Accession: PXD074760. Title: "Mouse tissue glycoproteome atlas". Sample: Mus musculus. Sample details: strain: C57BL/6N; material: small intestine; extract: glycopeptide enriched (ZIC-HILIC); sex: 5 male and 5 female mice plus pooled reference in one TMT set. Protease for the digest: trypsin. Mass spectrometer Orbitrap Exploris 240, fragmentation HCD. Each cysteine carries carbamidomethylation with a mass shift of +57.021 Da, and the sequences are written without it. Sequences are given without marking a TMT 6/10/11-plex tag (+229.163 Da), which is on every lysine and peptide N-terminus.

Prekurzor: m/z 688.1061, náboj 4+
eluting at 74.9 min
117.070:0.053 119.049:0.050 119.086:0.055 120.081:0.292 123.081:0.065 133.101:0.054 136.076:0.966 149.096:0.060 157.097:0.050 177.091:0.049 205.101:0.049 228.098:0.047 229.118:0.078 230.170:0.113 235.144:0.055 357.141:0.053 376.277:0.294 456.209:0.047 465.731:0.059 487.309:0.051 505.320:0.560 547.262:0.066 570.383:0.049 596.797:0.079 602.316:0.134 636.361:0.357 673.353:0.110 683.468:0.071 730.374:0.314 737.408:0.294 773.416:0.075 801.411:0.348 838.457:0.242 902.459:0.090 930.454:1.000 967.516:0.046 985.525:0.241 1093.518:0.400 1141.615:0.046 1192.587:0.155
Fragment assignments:
y1 +K: 376.277
y2 +E: 505.320
y3 +M: 636.361
y4 +T: 737.408
y5 +T: 838.457
y6 +F: 985.525
y8 +GV: 1141.615
b3 +WGE: 602.316
b4 +A: 673.353
b5 +G: 730.374
b6 +A: 801.411
b7 +E: 930.454
b8 +Y: 1093.518
b9 +V: 1192.587
y2-H2O: 487.309
y6-H2O: 967.516
a6: 773.416
a7: 902.459
internal GV: 157.097
internal VE: 229.118
imm(F): 120.081
imm(Y): 136.076
cleaved tag: 230.170
Interpretation: WGEAGAEYVVESTGVFTTMEK
Confidence: 0.99
Elemental formula: C118[13C]8H191N25[15N]2O39S
Share of listed intensity explained: 87%
Cleavages seen: 14 of 20
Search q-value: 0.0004